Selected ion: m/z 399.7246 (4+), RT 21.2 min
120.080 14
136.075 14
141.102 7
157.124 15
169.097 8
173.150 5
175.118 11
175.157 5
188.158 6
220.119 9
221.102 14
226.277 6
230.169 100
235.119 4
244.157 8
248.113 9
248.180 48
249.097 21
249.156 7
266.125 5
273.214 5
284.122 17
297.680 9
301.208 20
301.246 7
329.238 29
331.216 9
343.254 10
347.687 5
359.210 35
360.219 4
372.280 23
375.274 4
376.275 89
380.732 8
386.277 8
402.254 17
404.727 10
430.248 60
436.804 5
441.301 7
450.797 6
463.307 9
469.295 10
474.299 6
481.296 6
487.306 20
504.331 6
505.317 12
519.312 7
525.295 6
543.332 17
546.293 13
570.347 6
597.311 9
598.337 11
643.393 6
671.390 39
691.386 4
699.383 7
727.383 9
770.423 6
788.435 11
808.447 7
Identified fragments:
- 230.169: whole tag
- 244.157: y2-H2O++
- 284.122: int PAD
- 331.216: a1
- 359.210: b1
- 376.275: y1
- 402.254: a2
- 404.727: b5++
- 430.248: b2
- 487.306: y2-H2O
- 505.317: y2
- 543.332: b3
- 546.293: b8++
- 643.393: a4
- 671.390: b4
- 691.386: y4
- 770.423: y5-H2O
- 788.435: y5
- 808.447: b5
ID: (+229.16)-EAIQHPADEK(+229.16) (0.99)
Molecular formula: C64[13C]8H116N16[15N]2O22; Calculated mass: 1594.8721 Da; Mass error: -1.7 ppm; Explained intensity: 52%; Bonds covered: 8 of 9; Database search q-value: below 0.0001; Organism: Homo sapiens; Stretches of unproven order: A7-D8

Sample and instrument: Species: Homo sapiens. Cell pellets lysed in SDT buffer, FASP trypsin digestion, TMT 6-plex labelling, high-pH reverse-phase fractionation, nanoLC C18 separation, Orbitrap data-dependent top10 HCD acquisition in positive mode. Experimental condition: strain: SaOS-2; material: osteosarcoma cells; tmt mix: MST4 overexpression and empty vector control, three replicates each. Protease used: trypsin. Instrument and fragmentation method: Orbitrap Fusion, HCD.